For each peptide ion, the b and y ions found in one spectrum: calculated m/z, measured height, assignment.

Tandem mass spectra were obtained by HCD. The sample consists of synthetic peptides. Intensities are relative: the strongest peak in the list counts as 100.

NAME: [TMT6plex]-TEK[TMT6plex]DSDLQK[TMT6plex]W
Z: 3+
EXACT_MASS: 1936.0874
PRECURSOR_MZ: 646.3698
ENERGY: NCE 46
# m/e|Height|label
205.097|3|y(1)
331.218|26|b(1)
460.260|36|b(2)
466.776|33|b(4)^2+
510.292|8|b(5)^2+
562.355|36|y(2)
567.806|100|b(6)^2+
624.348|6|b(7)^2+
688.377|7|b(8)^2+
690.414|16|y(3)
803.498|17|y(4)
817.518|4|b(3)
918.525|5|y(5)
932.545|15|b(4)
1005.557|11|y(6)
1120.584|4|y(7)
1134.604|34|b(6)

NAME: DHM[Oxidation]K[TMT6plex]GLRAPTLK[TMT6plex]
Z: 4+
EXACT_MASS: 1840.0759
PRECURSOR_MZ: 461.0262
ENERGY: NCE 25
# m/e|Height|label
245.184|2|y(2)^2+
253.093|46|b(2)
376.276|33|y(1)
379.197|10|b(4)^2+
385.548|3|b(8)^3+
400.129|5|b(3)
451.582|9|b(10)^3+
481.325|51|y(9)^3+
489.276|3|b(11)^3+
489.360|11|y(2)
530.337|100|y(10)^3+
542.856|37|y(8)^2+
577.819|4|b(8)^2+
590.407|3|y(3)
676.869|9|b(10)^2+
687.460|2|y(4)

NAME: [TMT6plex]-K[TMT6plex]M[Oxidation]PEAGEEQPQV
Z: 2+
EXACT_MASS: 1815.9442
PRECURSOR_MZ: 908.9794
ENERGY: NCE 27
# m/e|Height|label
246.145|5|y(2)
343.198|100|y(3)
471.256|5|y(4)
587.428|6|b(1)
609.334|6|b(7)^2+
673.855|13|b(8)^2+
734.464|6|b(2)
737.884|92|b(9)^2+
786.411|6|b(10)^2+
850.440|41|b(11)^2+
857.400|2|y(8)
960.559|3|b(4)
1031.596|2|b(5)
1083.495|3|y(10)
1088.617|1|b(6)
1217.660|3|b(7)
1230.531|1|y(11)
1346.703|5|b(8)
1474.761|23|b(9)

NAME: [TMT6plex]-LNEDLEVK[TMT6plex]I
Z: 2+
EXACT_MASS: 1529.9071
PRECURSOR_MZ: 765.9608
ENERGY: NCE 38
# m/e|Height|label
343.254|54|b(1)
457.297|22|b(2)
489.360|45|y(2)
586.340|14|b(3)
588.428|42|y(3)
700.414|46|b(8)^2+
701.367|100|b(4)
717.471|29|y(4)
814.451|26|b(5)
830.555|48|y(5)
943.493|66|b(6)
945.582|18|y(6)
1042.562|36|b(7)
1074.624|8|y(7)
1188.667|27|y(8)